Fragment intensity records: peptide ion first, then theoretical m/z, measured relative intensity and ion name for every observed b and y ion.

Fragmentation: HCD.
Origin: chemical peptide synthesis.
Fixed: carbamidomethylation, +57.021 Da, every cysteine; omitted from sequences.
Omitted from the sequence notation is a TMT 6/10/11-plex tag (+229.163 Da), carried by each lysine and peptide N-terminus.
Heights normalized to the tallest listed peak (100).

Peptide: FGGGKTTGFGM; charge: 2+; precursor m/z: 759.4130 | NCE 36
150.058 / 4 "y1"
207.080 / 11 "y2"
354.148 / 3 "y3"
377.239 / 83 "b1"
411.170 / 2 "y4"
434.260 / 30 "b2"
453.284 / 26 "b5^2"
491.282 / 19 "b3"
503.808 / 33 "b6^2"
548.303 / 12 "b4"
554.332 / 61 "b7^2"
582.843 / 100 "b8^2"
656.377 / 87 "b9^2"
684.887 / 62 "b10^2"
905.561 / 5 "b5"
970.523 / 5 "y7"
1027.544 / 7 "y8"
1084.566 / 11 "y9"
1141.587 / 46 "y10"

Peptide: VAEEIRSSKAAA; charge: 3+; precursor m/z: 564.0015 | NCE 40
161.092 / 4 "y2"
329.239 / 26 "b1"
400.276 / 16 "b2"
460.280 / 4 "y7^2"
516.822 / 100 "y8^2"
529.318 / 52 "b3"
581.343 / 14 "y9^2"
589.387 / 6 "y4"
645.864 / 6 "y10^2"
658.361 / 78 "b4"
676.419 / 12 "y5"
681.383 / 22 "y11^2"
763.451 / 26 "y6"
771.445 / 9 "b5"

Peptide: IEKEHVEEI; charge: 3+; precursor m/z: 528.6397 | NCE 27
132.102 / 14 "y1"
261.145 / 10 "y2"
390.187 / 12 "y3"
479.802 / 17 "b4^2"
489.255 / 2 "y4"
548.332 / 100 "b5^2"
597.866 / 88 "b6^2"
662.387 / 67 "b7^2"
726.909 / 29 "b8^2"

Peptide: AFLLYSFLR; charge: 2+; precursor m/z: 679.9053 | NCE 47
175.119 / 74 "y1"
288.203 / 9 "y2"
301.207 / 54 "b1"
435.271 / 6 "y3"
448.276 / 81 "b2"
522.303 / 8 "y4"
561.360 / 100 "b3"
674.444 / 68 "b4"
685.367 / 7 "y5"
798.451 / 7 "y6"
837.507 / 15 "b5"
911.535 / 5 "y7"
924.539 / 7 "b6"
1058.603 / 4 "y8"

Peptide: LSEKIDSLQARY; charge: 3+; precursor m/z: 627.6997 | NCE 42
182.081 / 5 "y1"
338.182 / 5 "y2"
343.254 / 22 "b1"
409.219 / 6 "y3"
430.286 / 10 "b2"
458.797 / 24 "b4^2"
515.339 / 8 "b5^2"
537.278 / 5 "y4"
559.329 / 17 "b3"
572.853 / 100 "b6^2"
616.369 / 53 "b7^2"
650.362 / 5 "y5"
661.885 / 7 "y9^2"
672.911 / 21 "b8^2"
726.406 / 3 "y10^2"
736.940 / 17 "b9^2"
737.394 / 86 "y6"
769.922 / 17 "y11^2"
772.458 / 12 "b10^2"
852.421 / 18 "y7"
965.505 / 10 "y8"
1538.838 / 3 "y11"

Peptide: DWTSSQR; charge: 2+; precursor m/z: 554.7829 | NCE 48
175.119 / 100 "y1"
303.178 / 10 "y2"
345.197 / 88 "b1"
390.210 / 7 "y3"
477.242 / 6 "y4"
531.276 / 44 "b2"
578.289 / 9 "y5"
632.324 / 25 "b3"
719.356 / 11 "b4"
764.369 / 48 "y6"
806.388 / 6 "b5"

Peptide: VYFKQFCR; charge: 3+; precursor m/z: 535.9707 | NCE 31
175.119 / 67 "y1"
329.239 / 40 "b1"
335.150 / 7 "y2"
482.218 / 8 "y3"
484.271 / 10 "y5^2"
492.302 / 25 "b2"
498.818 / 70 "b4^2"
557.805 / 17 "y6^2"
562.847 / 100 "b5^2"
610.277 / 7 "y4"
636.381 / 75 "b6^2"
639.337 / 81 "y7^2"
716.397 / 60 "b7^2"
967.534 / 5 "y5"
1114.603 / 2 "y6"

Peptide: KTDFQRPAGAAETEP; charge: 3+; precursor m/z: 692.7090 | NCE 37
116.071 / 100 "y1"
245.113 / 2 "y2"
294.218 / 3 "b1^2"
402.255 / 29 "b3^2"
475.789 / 2 "b4^2"
539.818 / 3 "b5^2"
587.428 / 5 "b1"
617.869 / 10 "b6^2"
730.425 / 3 "b9^2"
765.943 / 11 "b10^2"
801.462 / 18 "b11^2"
803.503 / 20 "b3"
865.983 / 63 "b12^2"
916.507 / 20 "b13^2"
981.028 / 28 "b14^2"
1273.617 / 2 "y12"

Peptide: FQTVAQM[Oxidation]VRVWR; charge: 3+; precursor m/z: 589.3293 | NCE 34
175.119 / 100 "y1"
308.688 / 4 "y4^2"
358.222 / 21 "y5^2"
361.198 / 18 "y2"
377.239 / 66 "b1"
460.267 / 20 "y3"
495.769 / 4 "y7^2"
505.297 / 28 "b2"
531.287 / 3 "y8^2"
606.345 / 81 "b3"
631.345 / 5 "y10^2"
653.861 / 9 "b9^2"
695.375 / 17 "y11^2"
703.395 / 8 "b10^2"
705.413 / 49 "b4"
776.450 / 31 "b5"
796.434 / 21 "b11^2"
904.509 / 11 "b6"

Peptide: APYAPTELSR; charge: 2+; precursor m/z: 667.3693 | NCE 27
175.119 / 14 "y1"
262.151 / 1 "y2"
301.207 / 100 "b1"
375.235 / 13 "y3"
398.260 / 1 "b2"
517.269 / 6 "y9^2"
561.323 / 4 "b3"
632.361 / 20 "b4"
702.378 / 12 "y6"
773.415 / 6 "y7"
830.461 / 1 "b6"
936.479 / 3 "y8"
959.504 / 13 "b7"
1033.531 / 66 "y9"
1072.588 / 4 "b8"

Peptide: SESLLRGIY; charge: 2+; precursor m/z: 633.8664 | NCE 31
182.081 / 20 "y1"
295.165 / 6 "y2"
317.202 / 13 "b1"
446.245 / 29 "b2"
458.277 / 100 "b6^2"
486.787 / 34 "b7^2"
508.288 / 8 "y4"
533.277 / 17 "b3"
543.329 / 70 "b8^2"
621.372 / 8 "y5"
646.361 / 69 "b4"
734.456 / 6 "y6"
759.445 / 49 "b5"
821.488 / 45 "y7"
950.531 / 21 "y8"